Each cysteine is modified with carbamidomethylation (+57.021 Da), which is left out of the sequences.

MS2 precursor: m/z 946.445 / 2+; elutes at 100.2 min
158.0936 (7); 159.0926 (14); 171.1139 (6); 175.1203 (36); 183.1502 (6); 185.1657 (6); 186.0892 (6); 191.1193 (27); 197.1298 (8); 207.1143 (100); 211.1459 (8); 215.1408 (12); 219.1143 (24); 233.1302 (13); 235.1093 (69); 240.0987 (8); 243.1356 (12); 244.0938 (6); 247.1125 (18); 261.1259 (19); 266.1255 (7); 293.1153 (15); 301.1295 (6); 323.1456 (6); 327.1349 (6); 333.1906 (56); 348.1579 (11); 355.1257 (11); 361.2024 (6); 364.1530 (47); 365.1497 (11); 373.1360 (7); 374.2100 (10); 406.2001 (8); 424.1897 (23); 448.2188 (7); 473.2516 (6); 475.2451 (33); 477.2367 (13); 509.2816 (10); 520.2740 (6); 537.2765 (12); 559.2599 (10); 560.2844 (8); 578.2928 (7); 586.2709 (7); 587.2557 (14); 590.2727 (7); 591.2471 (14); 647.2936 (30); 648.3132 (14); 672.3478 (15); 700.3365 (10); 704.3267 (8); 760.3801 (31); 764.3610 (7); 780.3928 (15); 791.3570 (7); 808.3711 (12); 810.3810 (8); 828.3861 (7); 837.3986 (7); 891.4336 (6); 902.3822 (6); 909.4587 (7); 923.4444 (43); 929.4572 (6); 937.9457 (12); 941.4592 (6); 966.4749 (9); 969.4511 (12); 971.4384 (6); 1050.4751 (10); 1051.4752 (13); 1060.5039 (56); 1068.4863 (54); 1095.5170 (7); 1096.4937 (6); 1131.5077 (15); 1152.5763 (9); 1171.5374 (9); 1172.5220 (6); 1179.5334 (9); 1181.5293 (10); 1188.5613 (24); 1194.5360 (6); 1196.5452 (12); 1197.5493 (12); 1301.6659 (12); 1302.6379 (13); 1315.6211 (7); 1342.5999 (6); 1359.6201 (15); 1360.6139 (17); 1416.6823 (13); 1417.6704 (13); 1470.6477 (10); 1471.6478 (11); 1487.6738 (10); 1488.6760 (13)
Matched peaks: y1+ 175.12 | y2+ 361.20 | y3+ 475.25 | y4+ 590.27 | y5+ 647.29 | y6+ 760.38 | y7+ 923.44 | y8+ 1060.50 | y9+ 1188.56 | y11+ 1416.68 | y13++ 837.40 | b2+ 219.11 | b3+ 348.16 | b5+ 591.25 | b6+ 704.33 | b8+ 969.45 | y1-NH3+ 158.09 | y9-NH3+ 1171.54 | y9-NH3++ 586.27 | y12-NH3++ 764.36 | y13-H2O++ 828.39 | a2+ 191.12 | a8+ 941.46 | int(EQD-H2O) 355.13 | int(EQD) 373.14 | imm. W 159.09
Suggested sequence: AFEQDLQHYLGDNWR
Confidence in the match: 99%
Monoisotopic mass: 1890.8649 Da
Matched intensity: 31%
Protein match: Heme oxygenase (732895, Q1HQ88)
Precursor neutral mass: 1890.875 Da
Order not fixed by the main ion series: A1-F2

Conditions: Organism: Bombyx mori. The proteins were cleaved with trypsin. Mass spectrometer: Orbitrap Exploris 480. Fragmentation method: HCD.